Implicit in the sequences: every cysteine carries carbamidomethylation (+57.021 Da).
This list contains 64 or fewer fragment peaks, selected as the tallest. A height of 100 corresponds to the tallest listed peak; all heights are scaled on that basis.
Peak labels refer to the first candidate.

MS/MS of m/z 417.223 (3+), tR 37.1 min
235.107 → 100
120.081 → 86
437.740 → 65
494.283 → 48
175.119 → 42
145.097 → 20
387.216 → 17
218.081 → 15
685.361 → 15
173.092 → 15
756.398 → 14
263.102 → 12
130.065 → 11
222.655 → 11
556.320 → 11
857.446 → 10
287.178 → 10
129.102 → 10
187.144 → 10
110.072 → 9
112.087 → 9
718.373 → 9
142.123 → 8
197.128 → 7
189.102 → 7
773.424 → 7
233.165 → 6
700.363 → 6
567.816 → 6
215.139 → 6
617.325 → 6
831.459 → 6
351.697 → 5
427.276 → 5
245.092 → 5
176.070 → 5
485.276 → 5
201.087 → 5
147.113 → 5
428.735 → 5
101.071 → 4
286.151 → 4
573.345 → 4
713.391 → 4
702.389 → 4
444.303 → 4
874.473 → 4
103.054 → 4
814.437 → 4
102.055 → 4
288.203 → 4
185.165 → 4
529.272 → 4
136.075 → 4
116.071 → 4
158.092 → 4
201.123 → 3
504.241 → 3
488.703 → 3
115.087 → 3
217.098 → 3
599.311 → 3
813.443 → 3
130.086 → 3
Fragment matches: 175.119 [y(1)] | 444.303 [y(3)] | 222.655 [y(3)^2] | 573.345 [y(4)] | 287.178 [y(4)^2] | 702.389 [y(5)] | 351.697 [y(5)^2] | 773.424 [y(6)] | 387.216 [y(6)^2] | 874.473 [y(7)] | 437.740 [y(7)^2] | 494.283 [y(8)^2] | 567.816 [y(9)^2] | 263.102 [b(2)] | 158.092 [y(1)-NH3] | 427.276 [y(3)-NH3] | 556.320 [y(4)-NH3] | 685.361 [y(5)-NH3] | 756.398 [y(6)-NH3] | 857.446 [y(7)-NH3] | 428.735 [y(7)-H2O^2] | 485.276 [y(8)-H2O^2] | 245.092 [b(2)-H2O] | 529.272 [b(9)-H2O^2] | 235.107 [a(2)] | 145.097 [internal TA-CO] | 173.092 [internal TA] | 187.144 [internal IT-CO] | 197.128 [internal IT-H2O] | 201.087 [internal AE] | 215.139 [internal IT] | 102.055 [imm. E] | 112.087 [imm. R-NH3] | 120.081 [imm. F]
What it could be: {"N[+0.9840]FITAEELRR": "99%"}
Calculated monoisotopic mass: 1248.6463 Da; Matched intensity: 78%; Backbone bonds with an ion: 8 of 9

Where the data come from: Taxon: Homo sapiens. Experimental condition: strain: SW480; material: cells; health: colon carcinoma; treatment: KP1339; extract: cytoplasmic fraction; method: Q Exactive shotgun proteomics. Digestion was done with trypsin. Fragmented by HCD.